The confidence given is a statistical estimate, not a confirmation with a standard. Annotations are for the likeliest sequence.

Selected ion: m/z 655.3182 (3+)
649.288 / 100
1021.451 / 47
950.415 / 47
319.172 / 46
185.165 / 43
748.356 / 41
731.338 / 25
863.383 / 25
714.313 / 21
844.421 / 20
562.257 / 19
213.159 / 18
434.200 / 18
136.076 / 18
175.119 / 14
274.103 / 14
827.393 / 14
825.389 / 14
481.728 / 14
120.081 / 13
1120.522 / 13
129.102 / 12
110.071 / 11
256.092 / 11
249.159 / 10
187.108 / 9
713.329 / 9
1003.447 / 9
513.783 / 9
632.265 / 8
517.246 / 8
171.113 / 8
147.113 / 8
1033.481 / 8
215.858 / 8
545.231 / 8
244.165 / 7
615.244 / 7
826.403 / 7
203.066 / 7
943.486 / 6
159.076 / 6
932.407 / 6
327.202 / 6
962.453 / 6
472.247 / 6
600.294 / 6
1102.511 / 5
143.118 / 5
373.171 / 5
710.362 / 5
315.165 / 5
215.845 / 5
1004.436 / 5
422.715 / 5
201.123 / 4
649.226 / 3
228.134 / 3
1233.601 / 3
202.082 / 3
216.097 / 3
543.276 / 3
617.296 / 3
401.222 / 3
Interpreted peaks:
175.119 y1+ +R
319.172 y3+ +GS
434.200 y4+ +D
562.257 y5+ +Q
649.288 y6+ +S
748.356 y7+ +V
863.383 y8+ +D
950.415 y9+ +S
1021.451 y10+ +A
1120.522 y11+ +V
1233.601 y12+ +L
213.159 b2+ +VI
731.338 b7+
844.421 b8+ +L
943.486 b9+ +V
545.231 y5-NH3+
632.265 y6-NH3+
932.407 y9-H2O+
1003.447 y10-H2O+
1102.511 y11-H2O+
713.329 b7-H2O+
714.313 b7-NH3+
826.403 b8-H2O+
827.393 b8-NH3+
185.165 a2+
143.118 internal-VA-CO
159.076 internal-AS
171.113 internal-VA
187.108 internal-VS
203.066 internal-SD
216.097 internal-SQ
256.092 internal-ASD-H2O
274.103 internal-ASD
315.165 internal-VSQ
373.171 internal-VASD
Top candidate: VIAS[+27.9949]QGM[+15.9949]LVASDVSQDGSR 85%
Modified residues: formylation on S4 and oxidation on M7; Share of listed intensity explained: 75%; Cleavages seen: 12 of 18; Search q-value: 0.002; Order not fixed by the main ion series: V1-I2, A3-M7, G17-S18

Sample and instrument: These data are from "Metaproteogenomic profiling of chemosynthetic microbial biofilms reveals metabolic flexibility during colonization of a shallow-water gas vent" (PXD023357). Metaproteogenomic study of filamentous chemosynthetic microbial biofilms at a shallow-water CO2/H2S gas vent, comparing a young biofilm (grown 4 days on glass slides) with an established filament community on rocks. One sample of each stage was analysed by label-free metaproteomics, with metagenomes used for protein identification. Proteins extracted in Laemmli buffer with DTT, sonication, 95 °C, then urea; SDS-PAGE in-gel tryptic digest; label-free nanoLC-MS/MS on C18 with Q Exactive HF, data-dependent top-20 HCD; X!Tandem search against metagenomes. Conditions of this sample: organism: microbial mat metagenome (Epsilon- and Gammaproteobacteria); material: filamentous microbial biofilm; setting: shallow-water marine gas vent, about 3 m depth; extract: total protein, Laemmli buffer and urea, in-gel trypsin digest; method: label-free nanoLC-MS/MS, C18, Q Exactive HF, data-dependent acquisition. Digestion of the proteins employed trypsin.